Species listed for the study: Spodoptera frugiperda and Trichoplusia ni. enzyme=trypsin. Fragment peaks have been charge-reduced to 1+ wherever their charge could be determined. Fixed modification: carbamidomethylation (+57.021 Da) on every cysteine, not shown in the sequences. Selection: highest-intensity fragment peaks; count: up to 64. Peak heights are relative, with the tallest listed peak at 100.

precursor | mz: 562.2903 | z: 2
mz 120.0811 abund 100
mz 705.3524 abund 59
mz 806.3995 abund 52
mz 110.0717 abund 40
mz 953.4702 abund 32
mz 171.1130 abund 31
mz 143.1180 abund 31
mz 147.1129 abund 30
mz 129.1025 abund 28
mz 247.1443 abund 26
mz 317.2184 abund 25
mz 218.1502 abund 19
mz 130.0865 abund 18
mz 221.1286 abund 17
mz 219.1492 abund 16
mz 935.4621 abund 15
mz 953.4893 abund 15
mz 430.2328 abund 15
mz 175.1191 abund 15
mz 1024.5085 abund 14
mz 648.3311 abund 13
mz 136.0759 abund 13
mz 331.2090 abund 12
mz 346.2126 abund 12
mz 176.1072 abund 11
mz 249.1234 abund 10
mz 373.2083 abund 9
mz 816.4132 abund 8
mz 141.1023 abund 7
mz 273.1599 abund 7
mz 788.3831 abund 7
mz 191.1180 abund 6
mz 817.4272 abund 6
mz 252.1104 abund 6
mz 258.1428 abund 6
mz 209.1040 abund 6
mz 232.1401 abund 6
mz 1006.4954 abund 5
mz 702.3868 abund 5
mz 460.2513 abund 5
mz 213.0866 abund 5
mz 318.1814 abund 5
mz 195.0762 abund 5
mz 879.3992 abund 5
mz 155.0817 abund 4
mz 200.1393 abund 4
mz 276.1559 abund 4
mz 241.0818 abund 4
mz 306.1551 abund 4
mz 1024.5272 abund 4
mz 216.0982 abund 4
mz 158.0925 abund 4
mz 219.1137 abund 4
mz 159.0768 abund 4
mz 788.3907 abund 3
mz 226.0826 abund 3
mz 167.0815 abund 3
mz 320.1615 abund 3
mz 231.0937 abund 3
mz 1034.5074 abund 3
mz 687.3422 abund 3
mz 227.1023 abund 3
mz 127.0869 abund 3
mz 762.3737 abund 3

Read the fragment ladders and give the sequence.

Precursor record: m/z 562.2903 | charge 2+ | neutral mass 1122.566 Da.

Stepping through the y ions from the C-terminus, beginning from water plus a proton (19.018):
y1 175.1191: +156.1013 = R
y2 232.1401: +57.0210 = G
y3 331.2090: +99.0689 = V
y4 460.2513: +129.0423 = E
y6 648.3311: +188.0798 = a gap (could be G + M, or S + T, in either order)
y7 705.3524: +57.0213 = G
y8 806.3995: +101.0471 = T
y9 953.4702: +147.0707 = F
y10 1024.5085: +71.0383 = A
Remaining mass between the last y ion and MH+: 99.06 = V

b ions: N-terminus first, starting mass one proton (1.007):
b2 171.1130: +170.1057 = a gap (could be A + V, or G + L/I, in either order)
b3 318.1814: +147.0684 = F

These steps get as far as VAFTG[188.0798]EVGR, leaving the gaps open.

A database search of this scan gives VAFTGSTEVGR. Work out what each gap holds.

ST accounts for the 188.0798 gap (calc. 188.080).
The peptide's calculated mass is 1122.567 Da.

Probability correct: 99%
What each peak is:
| m/z | ion |
|---|---|
| 175.1191 | y1 |
| 232.1401 | y2 |
| 331.2090 | y3 |
| 460.2513 | y4 |
| 648.3311 | y6 |
| 705.3524 | y7 |
| 806.3995 | y8 |
| 953.4702 | y9 |
| 1024.5085 | y10 |
| 171.1130 | b2 |
| 318.1814 | b3 |
| 158.0925 | y1-NH3 |
| 687.3422 | y7-H2O |
| 788.3907 | y8-H2O |
| 935.4621 | y9-H2O |
| 1006.4954 | y10-H2O |
| 143.1180 | a2 |
| 159.0768 | int(TG) |
| 191.1180 | int(AF-CO) |
| 219.1137 | int(AF) |
| 221.1286 | int(FT-CO) |
| 249.1234 | int(FT) |
| 320.1615 | int(AFT) |
| 120.0811 | imm F |